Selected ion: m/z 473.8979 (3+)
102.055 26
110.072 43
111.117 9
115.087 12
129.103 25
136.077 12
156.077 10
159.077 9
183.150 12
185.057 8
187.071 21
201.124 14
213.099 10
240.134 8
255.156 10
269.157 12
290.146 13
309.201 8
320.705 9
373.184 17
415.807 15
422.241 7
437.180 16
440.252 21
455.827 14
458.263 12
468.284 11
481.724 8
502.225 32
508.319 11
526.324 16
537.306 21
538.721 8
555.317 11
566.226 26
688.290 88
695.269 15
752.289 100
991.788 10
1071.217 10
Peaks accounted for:
y2 +RD: 290.146
y3 +M[+15.9949]: 437.180
y4 +E: 566.226
y5 +E: 695.269
y6 +G: 752.289
y8++ +PL: 481.724
b4: 458.263
b5 +P: 555.317
y3-CH4SO: 373.184
y4-CH4SO: 502.225
y6-CH4SO: 688.290
b2-H2O: 240.134
b4-H2O: 440.252
b5-H2O: 537.306
b5-H2O++: 269.157
a1: 102.055
Interpretation: EKLSPLGEEM[+15.9949]RD
Conf.: 99%
Chemical formula: C58H98N16O23S; Calculated monoisotopic mass: 1418.6711 Da; Precursor mass error: +0.5 ppm; Bonds covered: 7 of 11; Taxon: Homo sapiens; Residues whose order the peaks leave open: E1-S4, R11-D12

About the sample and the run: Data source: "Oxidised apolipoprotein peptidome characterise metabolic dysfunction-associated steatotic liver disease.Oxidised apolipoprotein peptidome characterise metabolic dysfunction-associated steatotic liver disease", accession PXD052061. The biological source of the sample is Homo sapiens. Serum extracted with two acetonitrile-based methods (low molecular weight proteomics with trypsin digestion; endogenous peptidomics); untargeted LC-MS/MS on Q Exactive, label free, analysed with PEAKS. Keep in mind that nobody digested this sample with a protease before measuring it. The data come from Q Exactive.